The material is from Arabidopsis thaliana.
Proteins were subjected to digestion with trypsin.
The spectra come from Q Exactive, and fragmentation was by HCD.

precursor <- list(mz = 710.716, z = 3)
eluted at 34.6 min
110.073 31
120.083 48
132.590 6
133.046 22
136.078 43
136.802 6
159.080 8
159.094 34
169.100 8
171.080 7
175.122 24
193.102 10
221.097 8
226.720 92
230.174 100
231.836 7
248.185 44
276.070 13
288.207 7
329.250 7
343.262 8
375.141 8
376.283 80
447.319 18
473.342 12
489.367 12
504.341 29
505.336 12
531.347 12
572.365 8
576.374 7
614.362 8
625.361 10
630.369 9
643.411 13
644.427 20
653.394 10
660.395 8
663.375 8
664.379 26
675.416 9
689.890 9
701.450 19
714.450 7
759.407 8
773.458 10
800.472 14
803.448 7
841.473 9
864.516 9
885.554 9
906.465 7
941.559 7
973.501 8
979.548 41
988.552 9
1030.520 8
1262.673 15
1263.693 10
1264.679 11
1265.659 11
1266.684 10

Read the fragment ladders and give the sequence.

The precursor is at m/z 710.716, its charge is 3+, and its neutral mass is 2129.126 Da.

y ions, from the C-terminus, starting at water plus a proton (19.018):
y1 376.283: +357.265 = K(+229.16)
y2 447.319: +71.036 = A
y3 504.341: +57.022 = G
y4 664.379: +160.038 = C(+57.02)
Last y ion to MH+: 1465.75 = an open gap

b ions, from the N-terminus, starting at a proton (1.007):
b1 343.262: +342.255 = L/I with the terminal +229.16
b3 531.347: +188.085 = possibly S + T (order not shown)
b4 644.427: +113.080 = L/I
b5 701.450: +57.023 = G
b6 864.516: +163.066 = Y
b7 979.548: +115.032 = D

From b 979.548, y 664.379 and the neutral mass: 487.21 = an open gap

Reading, N- to C-terminus: [TMT6plex]-L<gap 188.085>LGYD<gap 487.21>C[Carbamidomethyl]GAK[TMT6plex] (unresolved stretches are given as masses). L is written for L/I.

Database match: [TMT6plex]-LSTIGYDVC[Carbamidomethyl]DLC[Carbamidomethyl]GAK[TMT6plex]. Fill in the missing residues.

The gap of 188.085 is ST, calculated 188.080.
The gap of 487.21 is VC[Carbamidomethyl]DL, calculated 487.210.
Its calculated mass is 2129.090 Da, and the precursor gives 2129.126.

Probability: 99%
Marked peaks: 230.17 = whole tag; 376.28 = y1; 136.08 = imm. Y; 979.55 = b7; 504.34 = y3; 664.38 = y4; 133.05 = imm. C(cam); 644.43 = b4; 701.45 = b5; 447.32 = y2; 531.35 = b3; 505.34 = y3 isotope; 864.52 = b6; 343.26 = b1; 375.14 = DVC[Carbamidomethyl] internal